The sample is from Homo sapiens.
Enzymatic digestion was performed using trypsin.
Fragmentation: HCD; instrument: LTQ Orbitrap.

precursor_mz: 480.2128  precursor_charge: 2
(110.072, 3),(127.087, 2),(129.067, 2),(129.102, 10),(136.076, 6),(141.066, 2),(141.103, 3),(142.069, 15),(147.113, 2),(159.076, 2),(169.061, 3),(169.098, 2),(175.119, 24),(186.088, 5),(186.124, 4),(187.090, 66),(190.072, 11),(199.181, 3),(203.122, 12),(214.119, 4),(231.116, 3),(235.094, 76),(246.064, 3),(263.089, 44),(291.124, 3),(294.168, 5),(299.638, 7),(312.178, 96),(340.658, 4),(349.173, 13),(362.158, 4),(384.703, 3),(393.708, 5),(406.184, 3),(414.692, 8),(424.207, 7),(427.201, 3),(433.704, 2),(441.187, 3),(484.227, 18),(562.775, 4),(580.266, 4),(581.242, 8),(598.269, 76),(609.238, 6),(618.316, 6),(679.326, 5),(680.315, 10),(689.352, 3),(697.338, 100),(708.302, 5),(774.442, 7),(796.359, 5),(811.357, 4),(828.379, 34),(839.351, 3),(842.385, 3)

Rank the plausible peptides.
{"MMVNGDHR": 0.99}

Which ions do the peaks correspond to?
[(175.119, "y1+"), (312.178, "y2+"), (427.201, "y3+"), (484.227, "y4+"), (598.269, "y5+"), (299.638, "y5++"), (697.338, "y6+"), (349.173, "y6++"), (828.379, "y7+"), (414.692, "y7++"), (263.089, "b2+"), (362.158, "b3+"), (294.168, "y2-H2O+"), (581.242, "y5-NH3+"), (291.124, "y5-NH3++"), (679.326, "y6-H2O+"), (680.315, "y6-NH3+"), (340.658, "y6-NH3++"), (811.357, "y7-NH3+"), (406.184, "y7-NH3++"), (235.094, "a2+"), (186.124, "internal VN-CO"), (203.122, "internal MV-CO"), (214.119, "internal VN"), (231.116, "internal MV"), (110.072, "H immonium")]

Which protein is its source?
Histone-lysine N-methyltransferase EZH2 (EZH2, Q15910), residues 700 to 707.

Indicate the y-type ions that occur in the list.
y1, y2, y3, y4, y5, y6 and y7.